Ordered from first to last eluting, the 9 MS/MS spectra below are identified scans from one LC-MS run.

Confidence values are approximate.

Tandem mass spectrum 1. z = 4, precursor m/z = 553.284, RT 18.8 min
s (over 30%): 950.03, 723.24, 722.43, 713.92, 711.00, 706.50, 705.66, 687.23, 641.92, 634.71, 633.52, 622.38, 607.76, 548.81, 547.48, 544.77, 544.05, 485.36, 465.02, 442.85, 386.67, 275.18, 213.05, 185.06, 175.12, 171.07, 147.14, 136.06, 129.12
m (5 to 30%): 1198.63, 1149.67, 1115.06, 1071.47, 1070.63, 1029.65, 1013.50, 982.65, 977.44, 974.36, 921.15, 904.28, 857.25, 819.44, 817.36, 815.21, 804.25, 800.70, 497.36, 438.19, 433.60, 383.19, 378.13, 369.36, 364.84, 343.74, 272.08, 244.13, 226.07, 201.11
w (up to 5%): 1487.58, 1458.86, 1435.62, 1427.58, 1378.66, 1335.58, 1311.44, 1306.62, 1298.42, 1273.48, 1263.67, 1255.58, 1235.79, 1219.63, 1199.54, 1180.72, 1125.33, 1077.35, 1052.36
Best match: QGLVEDLELPSTSQAWSPPR
Match confidence: 90%
Also possible: none close
Source protein: Chloride channel protein 2 (Clcn2, Q9R0A1) | Species: Mus musculus | Observed mass: 2209.107 Da
Fragment matches: 641.92: y5 or b6 | 548.81: prec-H2O^4+ | 185.06: y3^2+ | 547.48: b10^2+ | 175.12: y1 | 272.08: y2 | 378.13: b7^2+ | 921.15: b17^2+ | 1077.35: b10-NH3

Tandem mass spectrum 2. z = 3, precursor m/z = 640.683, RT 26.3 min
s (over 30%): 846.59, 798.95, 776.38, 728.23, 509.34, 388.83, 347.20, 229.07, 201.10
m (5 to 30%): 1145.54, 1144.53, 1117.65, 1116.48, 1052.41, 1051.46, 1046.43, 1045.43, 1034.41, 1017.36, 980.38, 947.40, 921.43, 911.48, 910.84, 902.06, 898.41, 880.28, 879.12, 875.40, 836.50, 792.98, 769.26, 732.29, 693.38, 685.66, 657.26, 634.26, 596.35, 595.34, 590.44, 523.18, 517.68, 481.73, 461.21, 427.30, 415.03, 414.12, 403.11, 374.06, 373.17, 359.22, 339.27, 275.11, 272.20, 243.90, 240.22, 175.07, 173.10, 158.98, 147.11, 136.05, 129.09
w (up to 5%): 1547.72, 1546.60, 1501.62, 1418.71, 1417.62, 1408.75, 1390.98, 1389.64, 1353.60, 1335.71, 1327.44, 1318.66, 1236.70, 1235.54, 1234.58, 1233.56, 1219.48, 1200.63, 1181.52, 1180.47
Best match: VEVNDRQGFVPAAYVKK
Match confidence: 99%
Also possible: none close
Source protein: Spectrin alpha chain, non-erythrocytic 1 (Sptan1, P16546) | Species: Mus musculus | Observed mass: 1919.027 Da
Fragment matches: 776.38: y7 | 846.59: y15^2+ | 201.10: a2 | 229.07: b2 | 388.83: y7^2+ | 129.09: y1-H2O | 1045.43: b9 | 910.84: y16^2+ | 1144.53: b10 | 657.26: b12^2+ | 275.11: y2 | 898.41: b8 | 590.44: y5-H2O | 147.11: y1 | 523.18: b9^2+ | 902.06: y16-H2O^2+ | 136.05: Y immonium | 1145.54: b10 13C | 875.40: y8 | 374.06: y3 | 1046.43: b9 13C | 414.12: a4 | 1116.48: a10

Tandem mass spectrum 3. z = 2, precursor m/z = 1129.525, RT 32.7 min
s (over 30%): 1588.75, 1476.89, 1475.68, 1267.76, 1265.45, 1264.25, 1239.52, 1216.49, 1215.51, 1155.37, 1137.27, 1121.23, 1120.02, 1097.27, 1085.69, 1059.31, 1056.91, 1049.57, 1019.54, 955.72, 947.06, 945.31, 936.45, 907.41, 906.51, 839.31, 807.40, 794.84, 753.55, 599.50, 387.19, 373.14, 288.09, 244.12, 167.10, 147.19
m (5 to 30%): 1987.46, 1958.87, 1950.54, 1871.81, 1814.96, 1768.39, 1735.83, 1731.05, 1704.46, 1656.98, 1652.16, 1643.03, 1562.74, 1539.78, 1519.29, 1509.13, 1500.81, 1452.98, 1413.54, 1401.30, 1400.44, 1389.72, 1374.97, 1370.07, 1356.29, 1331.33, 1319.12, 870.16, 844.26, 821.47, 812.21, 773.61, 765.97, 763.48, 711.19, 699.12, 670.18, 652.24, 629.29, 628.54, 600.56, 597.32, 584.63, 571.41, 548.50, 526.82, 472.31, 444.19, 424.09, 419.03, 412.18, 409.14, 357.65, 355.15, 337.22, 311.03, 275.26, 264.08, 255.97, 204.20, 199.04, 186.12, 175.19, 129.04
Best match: SEAVGPEPGSSGEETSDAVVPEK
Match confidence: 99%
Also possible: none close
Observed mass: 2257.035 Da
Fragment matches: 373.14: y3 | 794.84: y16^2+ | 1588.75: y16 | 1120.02: prec-H2O^2+ | 936.45: y19^2+ | 288.09: b3 | 945.31: y9 | 387.19: b4 | 147.19: y1 | 844.26: y8 | 199.04: b2-H2O | 670.18: b7 | 472.31: y4 | 444.19: b5 | 355.15: y3-H2O | 652.24: b7-H2O | 571.41: y5 | 129.04: y1-H2O | 1871.81: y19 | 1814.96: y18

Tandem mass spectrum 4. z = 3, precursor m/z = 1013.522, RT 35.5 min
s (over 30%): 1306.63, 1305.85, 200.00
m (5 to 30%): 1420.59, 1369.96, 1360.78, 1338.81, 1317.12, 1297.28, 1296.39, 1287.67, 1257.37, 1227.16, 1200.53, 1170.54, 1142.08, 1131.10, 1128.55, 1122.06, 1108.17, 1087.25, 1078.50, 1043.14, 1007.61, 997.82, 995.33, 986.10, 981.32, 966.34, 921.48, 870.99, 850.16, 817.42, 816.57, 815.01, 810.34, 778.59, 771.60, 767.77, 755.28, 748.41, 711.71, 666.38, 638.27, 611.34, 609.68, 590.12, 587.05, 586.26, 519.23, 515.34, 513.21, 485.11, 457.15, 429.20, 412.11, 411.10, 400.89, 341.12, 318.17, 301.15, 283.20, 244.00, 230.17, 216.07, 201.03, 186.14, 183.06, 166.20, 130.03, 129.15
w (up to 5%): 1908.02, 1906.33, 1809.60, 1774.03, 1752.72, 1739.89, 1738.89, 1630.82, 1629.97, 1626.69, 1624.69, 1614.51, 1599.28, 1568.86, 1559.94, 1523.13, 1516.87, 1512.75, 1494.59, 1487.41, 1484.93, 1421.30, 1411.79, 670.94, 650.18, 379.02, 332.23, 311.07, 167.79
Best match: AQTQPDDQAIQAGSTQGLQEGVLVRDGKK
Match confidence: 90%
Also possible: none close
Source protein: A-kinase anchor protein 5 (Akap5, D3YVF0) | Species: Mus musculus | Observed mass: 3037.544 Da
Fragment matches: 1305.85: y25^2+ | 200.00: b2 | 870.99: y25^3+ | 1420.59: y27^2+ | 411.10: b4-H2O | 986.10: y19^2+ | 1257.37: y24^2+ | 129.15: y1-H2O | 1142.08: y22^2+ | 1078.50: y21^2+ | 1360.78: y26-H2O^2+ | 1287.67: b25-H2O^2+ | 586.26: y5-NH3 | 283.20: b3-H2O | 1007.61: prec-H2O^3+ | 1369.96: y26^2+ | 301.15: b3 | 183.06: b2-NH3 | 332.23: y3 | 1512.75: b15 | 1494.59: b15-H2O

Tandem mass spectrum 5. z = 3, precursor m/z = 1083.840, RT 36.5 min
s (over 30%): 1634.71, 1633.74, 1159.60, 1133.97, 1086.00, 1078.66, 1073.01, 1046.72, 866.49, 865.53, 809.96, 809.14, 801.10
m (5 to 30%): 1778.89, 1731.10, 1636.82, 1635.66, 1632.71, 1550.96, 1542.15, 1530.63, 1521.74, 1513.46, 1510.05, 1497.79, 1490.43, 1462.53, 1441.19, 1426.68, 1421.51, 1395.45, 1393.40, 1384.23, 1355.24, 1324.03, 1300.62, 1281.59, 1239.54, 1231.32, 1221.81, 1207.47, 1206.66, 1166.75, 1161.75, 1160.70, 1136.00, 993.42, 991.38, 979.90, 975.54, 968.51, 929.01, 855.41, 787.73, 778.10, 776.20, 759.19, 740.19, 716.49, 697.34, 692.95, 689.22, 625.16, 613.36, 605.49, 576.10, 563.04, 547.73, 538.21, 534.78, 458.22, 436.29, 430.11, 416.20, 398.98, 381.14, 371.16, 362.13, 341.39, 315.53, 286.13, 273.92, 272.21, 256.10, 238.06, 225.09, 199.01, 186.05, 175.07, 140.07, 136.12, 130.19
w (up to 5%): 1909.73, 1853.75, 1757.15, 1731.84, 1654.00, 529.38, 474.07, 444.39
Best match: GSDRSSVSQSPAPTYPSDSHYTSLEQNVPR
Match confidence: 90%
Also possible: none close
Source protein: Protein bassoon (Bsn, O88737) | Species: Mus musculus | Observed mass: 3248.498 Da
Fragment matches: 809.14: b16^2+ | 865.53: y15^2+ | 1159.60: b12 | 1239.54: b13-NH3 | 272.21: y2 | 855.41: y7 | 991.38: b10 | 1206.66: y10 | 1281.59: y23^2+ | 175.07: y1 | 136.12: Y immonium | 613.36: y5 | 776.20: b8 | 689.22: b7 | 371.16: y3 | 186.05: y3^2+ | 416.20: b4 | 1632.71: y14

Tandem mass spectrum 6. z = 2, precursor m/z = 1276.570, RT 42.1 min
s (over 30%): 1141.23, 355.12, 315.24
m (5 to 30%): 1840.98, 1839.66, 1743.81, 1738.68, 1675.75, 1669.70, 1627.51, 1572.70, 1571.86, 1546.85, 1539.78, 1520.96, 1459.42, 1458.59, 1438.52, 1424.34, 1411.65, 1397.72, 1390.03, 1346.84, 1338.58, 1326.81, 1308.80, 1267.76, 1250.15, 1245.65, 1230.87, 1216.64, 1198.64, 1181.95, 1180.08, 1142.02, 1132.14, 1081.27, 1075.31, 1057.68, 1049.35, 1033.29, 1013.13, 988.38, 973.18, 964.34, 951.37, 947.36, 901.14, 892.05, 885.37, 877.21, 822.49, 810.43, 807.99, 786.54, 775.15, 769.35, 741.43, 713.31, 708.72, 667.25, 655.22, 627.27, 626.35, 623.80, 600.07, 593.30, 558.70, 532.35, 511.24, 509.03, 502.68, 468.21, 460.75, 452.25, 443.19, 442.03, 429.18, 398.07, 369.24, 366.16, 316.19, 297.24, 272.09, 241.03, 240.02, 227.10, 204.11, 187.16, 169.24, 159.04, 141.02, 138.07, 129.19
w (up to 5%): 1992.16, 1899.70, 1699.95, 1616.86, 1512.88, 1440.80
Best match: SALPAADSPGNLEDSDQDGGPENPAK
Match confidence: 99%
Also possible: none close
Source protein: Paraneoplastic antigen-like protein 8A (Pnma8a, Q80VM8) | Species: Mus musculus | Observed mass: 2551.125 Da
Fragment matches: 1141.23: y23^2+ | 315.24: y3 | 769.35: y8 | 1132.14: y23-H2O^2+ | 511.24: b6 | 159.04: b2 | 810.43: b9 | 964.34: b11-NH3 or y19^2+ | 1267.76: prec-H2O^2+ | 1839.66: y18 | 1458.59: y14 | 429.18: y4 | 272.09: b3 | 713.31: b8 | 297.24: y3-H2O | 626.35: b7 | 369.24: b4 | 655.22: y6 | 786.54: y15^2+ | 1338.58: b14 | 141.02: b2-H2O

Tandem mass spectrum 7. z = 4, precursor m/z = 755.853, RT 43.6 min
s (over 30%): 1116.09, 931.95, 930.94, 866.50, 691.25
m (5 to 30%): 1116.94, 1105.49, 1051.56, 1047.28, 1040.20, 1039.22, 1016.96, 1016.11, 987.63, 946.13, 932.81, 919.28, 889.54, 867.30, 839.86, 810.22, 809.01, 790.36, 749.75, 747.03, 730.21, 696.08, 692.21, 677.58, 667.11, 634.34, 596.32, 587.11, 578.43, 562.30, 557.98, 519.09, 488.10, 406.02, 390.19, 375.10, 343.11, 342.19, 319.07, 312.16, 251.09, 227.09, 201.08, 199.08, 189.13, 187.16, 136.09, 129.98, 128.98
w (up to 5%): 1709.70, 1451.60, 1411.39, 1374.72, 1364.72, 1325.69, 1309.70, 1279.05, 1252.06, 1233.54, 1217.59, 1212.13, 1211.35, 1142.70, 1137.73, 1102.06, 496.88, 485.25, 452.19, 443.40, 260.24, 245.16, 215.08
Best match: SSASELRRDSLTSPEDELGAEVGDEAGDK
Match confidence: 99%
Also possible: none close
Source protein: Protein FAM171A2 (Fam171a2, A2A699) | Species: Mus musculus | Observed mass: 3019.383 Da
Fragment matches: 930.94: b17^2+ | 691.25: y7 | 1116.09: b21^2+ | 866.50: b16^2+ | 1016.11: b19^2+ | 1051.56: b20^2+ | 790.36: y8 | 1047.28: y11 | 919.28: y9 | 692.21: y7 13C | 987.63: b18^2+ | 809.01: b15^2+ | 128.98: y1-H2O | 696.08: b13^2+ | 634.34: y6 | 319.07: y3 | 390.19: y4 | 519.09: y5 | 245.16: y2-NH3 | 260.24: y5^2+

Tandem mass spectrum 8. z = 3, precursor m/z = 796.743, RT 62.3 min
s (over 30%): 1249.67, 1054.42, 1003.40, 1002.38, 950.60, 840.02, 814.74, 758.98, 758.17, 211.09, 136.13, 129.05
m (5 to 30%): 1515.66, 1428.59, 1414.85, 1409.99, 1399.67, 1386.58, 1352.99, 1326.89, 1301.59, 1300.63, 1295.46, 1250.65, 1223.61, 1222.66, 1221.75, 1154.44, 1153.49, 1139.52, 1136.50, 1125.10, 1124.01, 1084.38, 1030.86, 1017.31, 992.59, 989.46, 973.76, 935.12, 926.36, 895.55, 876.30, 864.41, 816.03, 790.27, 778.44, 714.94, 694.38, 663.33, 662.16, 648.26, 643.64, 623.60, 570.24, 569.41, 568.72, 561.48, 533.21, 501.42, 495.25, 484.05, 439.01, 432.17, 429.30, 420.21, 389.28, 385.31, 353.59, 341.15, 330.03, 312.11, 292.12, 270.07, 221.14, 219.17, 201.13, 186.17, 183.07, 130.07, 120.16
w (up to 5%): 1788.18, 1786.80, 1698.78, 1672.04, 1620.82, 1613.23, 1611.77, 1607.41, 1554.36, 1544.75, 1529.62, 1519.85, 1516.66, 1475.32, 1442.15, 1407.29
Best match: SRVYSPSVLFLHPDMGIGGAER
Match confidence: 98%
Also possible: none close
Source protein: Alpha-1,3/1,6-mannosyltransferase ALG2 (Alg2, Q9DBE8) | Species: Mus musculus | Observed mass: 2387.207 Da
Fragment matches: 1002.38: y10 | 1249.67: b11 | 136.13: Y immonium | 1003.40: y10 13C | 950.60: b17^2+ | 1250.65: b11 13C | 790.27: y8 | 989.46: b9 | 876.30: b8 | 570.24: y11^2+ | 120.16: F immonium | 439.01: b8^2+ | 1139.52: y11 | 495.25: b9^2+ or b13^3+ | 1136.50: b10 | 568.72: b10^2+ | 330.03: y7^2+ | 389.28: b7^2+ | 1386.58: b12 | 432.17: y4 | 1399.67: y13 | 1786.80: b16 | 1611.77: y15 | 1698.78: y16

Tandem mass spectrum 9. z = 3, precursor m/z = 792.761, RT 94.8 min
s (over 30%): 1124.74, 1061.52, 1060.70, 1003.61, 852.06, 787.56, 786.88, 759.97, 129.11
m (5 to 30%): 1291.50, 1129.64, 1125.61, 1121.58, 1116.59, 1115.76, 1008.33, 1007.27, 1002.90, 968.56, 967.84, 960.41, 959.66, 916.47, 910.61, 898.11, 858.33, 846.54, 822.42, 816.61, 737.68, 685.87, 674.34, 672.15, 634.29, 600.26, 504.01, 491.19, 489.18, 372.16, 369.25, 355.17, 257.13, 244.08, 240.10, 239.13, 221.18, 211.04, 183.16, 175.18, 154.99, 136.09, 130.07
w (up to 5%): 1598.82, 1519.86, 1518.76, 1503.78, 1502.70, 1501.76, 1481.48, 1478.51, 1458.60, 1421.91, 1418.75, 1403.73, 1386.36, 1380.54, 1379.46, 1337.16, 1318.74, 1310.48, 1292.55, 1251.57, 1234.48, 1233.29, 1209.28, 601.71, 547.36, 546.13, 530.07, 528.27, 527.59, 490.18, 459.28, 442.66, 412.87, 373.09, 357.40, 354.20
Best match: KQDSSQAIPLVVESCIRFISR
Match confidence: 99%
Also possible: none close
Source protein: SLIT-ROBO Rho GTPase-activating protein 2 (Srgap2, Q91Z67) | Species: Mus musculus | Observed mass: 2375.261 Da
Fragment matches: 1060.70: y19^2+ | 759.97: y13^2+ | 786.88: prec-H2O^3+ | 1124.74: y20^2+ | 852.06: y15^2+ | 129.11: b2^2+ | 1002.90: y18^2+ | 959.66: y17^2+ | 816.61: y14^2+ | 916.47: y16^2+ | 240.10: b2-NH3 | 858.33: b8 | 372.16: b3 | 239.13: b2-H2O | 175.18: y1 | 1115.76: y20-H2O^2+ | 244.08: y2-H2O | 355.17: b3-NH3 | 491.19: y8^2+ | 257.13: b2 | 674.34: b6 | 459.28: b4 | 546.13: b5 | 373.09: b3 13C | 354.20: b3-H2O | 528.27: b5-H2O | 1518.76: y13 | 1519.86: y13 13C | 1421.91: y12

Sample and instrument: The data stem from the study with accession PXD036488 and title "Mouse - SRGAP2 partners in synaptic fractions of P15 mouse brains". This one is from Mus musculus. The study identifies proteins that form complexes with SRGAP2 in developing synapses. Conditions of this sample: strain: Swiss; material: brain synaptic membrane fraction; time: postnatal day 15; extract: co-immunoprecipitation, on-bead tryptic digest. Digestion was done with trypsin. For these measurements the instrument was Orbitrap Fusion and fragmentation was done by HCD. Fragments were measured at unit resolution, so match them within 0.5 m/z.